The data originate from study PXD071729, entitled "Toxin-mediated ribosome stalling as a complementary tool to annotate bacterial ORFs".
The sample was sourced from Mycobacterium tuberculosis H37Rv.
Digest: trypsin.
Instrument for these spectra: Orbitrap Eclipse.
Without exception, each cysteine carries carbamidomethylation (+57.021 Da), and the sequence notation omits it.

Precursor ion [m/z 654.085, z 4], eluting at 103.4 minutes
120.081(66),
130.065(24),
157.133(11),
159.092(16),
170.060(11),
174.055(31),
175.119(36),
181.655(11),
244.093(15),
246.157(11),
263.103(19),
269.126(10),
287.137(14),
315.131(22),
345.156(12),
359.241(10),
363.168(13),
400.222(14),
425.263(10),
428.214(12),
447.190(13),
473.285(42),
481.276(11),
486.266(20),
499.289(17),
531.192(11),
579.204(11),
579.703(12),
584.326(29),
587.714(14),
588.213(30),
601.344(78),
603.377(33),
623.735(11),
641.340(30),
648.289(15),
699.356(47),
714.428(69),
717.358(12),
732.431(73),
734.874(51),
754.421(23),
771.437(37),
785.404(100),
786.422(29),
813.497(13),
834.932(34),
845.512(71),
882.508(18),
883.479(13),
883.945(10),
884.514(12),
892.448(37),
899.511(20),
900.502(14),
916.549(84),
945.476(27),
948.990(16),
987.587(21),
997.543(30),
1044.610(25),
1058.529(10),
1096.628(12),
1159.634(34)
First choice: VGGTALW(diox)LDVTADDAVDKISEHLR
Match probability: 0.90
Alternatives: nothing close
Order not shown by the fragments: V1-L6, A15-V16, D17-K18, S20-E21, H22-L23
Explained peaks: y1 = 175.119; y3 = 425.263; y5 = 641.340; y6 = 754.421; y8 = 997.543; y10^2 = 584.326; y12^2 = 699.356; y13^2 = 734.874; y14^2 = 785.404; y15^2 = 834.932; y16^2 = 892.448; y17^2 = 948.990; b6 = 499.289; b7 = 717.358; b9 = 945.476; b6-H2O = 481.276; internal GGTA = 287.137; internal W(diox)LD = 447.190; imm W = 159.092